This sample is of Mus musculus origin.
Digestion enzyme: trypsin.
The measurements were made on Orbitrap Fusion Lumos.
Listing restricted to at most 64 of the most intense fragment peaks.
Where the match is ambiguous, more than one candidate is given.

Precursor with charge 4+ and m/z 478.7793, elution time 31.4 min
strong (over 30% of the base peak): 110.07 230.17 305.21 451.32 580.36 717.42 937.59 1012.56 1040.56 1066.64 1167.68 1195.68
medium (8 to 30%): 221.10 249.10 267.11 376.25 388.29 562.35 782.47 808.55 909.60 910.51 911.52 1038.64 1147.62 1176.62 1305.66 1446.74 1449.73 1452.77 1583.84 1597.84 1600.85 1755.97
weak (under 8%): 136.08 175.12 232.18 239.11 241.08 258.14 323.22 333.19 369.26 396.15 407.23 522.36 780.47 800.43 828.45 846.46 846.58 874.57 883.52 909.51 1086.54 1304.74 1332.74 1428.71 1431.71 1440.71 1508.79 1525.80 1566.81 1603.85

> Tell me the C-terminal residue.
K, lysine.

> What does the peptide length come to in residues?
The peptide is 8 residues long.

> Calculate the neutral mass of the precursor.
Neutral mass: 1911.088 Da; formula: (m/z − 1.00728) × 4.

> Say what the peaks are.
y1	451.32
y2	580.36
y3	717.42
y4	846.46
b1	376.25
b2	808.55
b3	937.59
b4	1066.64
b5	1195.68
b6	1332.74
y2-H2O	562.35
y4-H2O	828.45
y6-H2O	1086.54
a3	909.60
a4	1038.64
a5	1167.68
a6	1304.74
internal-EH-CO	239.11
internal-EH-H2O	249.10
internal-EH	267.11
internal-EEH	396.15
imm H	110.07
whole tag	305.21

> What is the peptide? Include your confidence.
{"(+304.21)-AK(+304.21)EEEHEK(+304.21)": "99%"}

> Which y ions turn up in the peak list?
y1, y2, y3 and y4.

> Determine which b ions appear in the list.
b1, b2, b3, b4, b5 and b6.

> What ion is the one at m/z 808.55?
The peak at m/z 808.55 comes from b2, that is, the first 2 residues (AK), charge 1+.